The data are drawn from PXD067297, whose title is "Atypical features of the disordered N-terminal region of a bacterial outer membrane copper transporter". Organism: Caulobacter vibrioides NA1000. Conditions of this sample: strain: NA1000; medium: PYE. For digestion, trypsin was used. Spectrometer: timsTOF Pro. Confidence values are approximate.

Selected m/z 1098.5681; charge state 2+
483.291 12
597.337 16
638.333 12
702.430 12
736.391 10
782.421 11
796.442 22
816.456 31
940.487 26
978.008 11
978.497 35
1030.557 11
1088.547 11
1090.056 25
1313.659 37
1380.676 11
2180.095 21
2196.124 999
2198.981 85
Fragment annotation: 483.291 = b5+, 597.337 = b7+, 796.442 = b10+, 816.456 = y8+, 940.487 = b12+, 978.008 = y22++, 1030.557 = y10+, 1090.056 = precursor-NH3++, 1313.659 = y13+, 1380.676 = b16+, 2196.124 = precursor+
Possible peptides:
- QLALGGGGAASGPEDVN[Deamidated]GTALIAR - 75%
Precursor neutral mass: 2195.122 Da